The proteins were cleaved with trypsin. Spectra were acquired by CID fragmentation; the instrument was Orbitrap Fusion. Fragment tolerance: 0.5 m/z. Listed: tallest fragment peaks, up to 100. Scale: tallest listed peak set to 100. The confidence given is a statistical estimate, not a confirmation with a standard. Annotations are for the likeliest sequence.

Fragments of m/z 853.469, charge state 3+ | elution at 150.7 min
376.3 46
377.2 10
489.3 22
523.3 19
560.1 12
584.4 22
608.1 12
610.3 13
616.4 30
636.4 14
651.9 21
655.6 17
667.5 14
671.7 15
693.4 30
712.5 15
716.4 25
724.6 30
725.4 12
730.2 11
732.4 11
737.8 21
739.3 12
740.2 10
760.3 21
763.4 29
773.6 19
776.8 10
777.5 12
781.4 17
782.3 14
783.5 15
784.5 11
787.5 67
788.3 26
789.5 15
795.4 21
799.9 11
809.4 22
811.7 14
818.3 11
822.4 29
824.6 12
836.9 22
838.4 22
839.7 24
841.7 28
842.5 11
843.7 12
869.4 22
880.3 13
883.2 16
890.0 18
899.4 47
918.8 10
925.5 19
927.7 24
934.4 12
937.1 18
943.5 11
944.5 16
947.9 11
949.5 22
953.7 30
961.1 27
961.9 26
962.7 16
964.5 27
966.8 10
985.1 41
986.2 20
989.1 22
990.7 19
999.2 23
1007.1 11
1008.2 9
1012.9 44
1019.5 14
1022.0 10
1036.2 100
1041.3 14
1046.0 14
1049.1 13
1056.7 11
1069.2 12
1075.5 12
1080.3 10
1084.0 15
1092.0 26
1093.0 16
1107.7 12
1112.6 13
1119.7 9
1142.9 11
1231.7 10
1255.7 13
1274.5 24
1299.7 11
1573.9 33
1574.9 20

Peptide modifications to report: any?
Yes. Present: a TMT 6/10/11-plex tag on the N-terminus and a TMT 6/10/11-plex tag on K19.

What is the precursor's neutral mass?
A neutral mass of 2557.385 Da follows from (m/z − 1.00728) × 3.

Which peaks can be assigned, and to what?
376.3 [y(1)]; 489.3 [y(2)]; 636.4 [y(3)]; 693.4 [y(4)]; 822.4 [y(5)]; 1231.7 [b(9)]; 651.9 [b(10)++]; 1573.9 [b(13)]; 787.5 [b(13)++]; 616.4 [b(9)++ or b(4)-H2O]; 1092.0 [b(18)++ or y(18)++]; 1574.9 [b(13) isotope]

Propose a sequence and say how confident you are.
[TMT6plex]-FSVADLQQIADGVYEGFLK[TMT6plex]
Confidence: very strong, 99%

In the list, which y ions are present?
y1, y2, y3, y4 and y5.

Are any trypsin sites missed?
No missed cleavages.

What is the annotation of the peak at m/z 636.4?
mz=636.4; ion=y(3); description=the last 3 residues (FLK), charge 1+

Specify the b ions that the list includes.
b9, b10 and b13.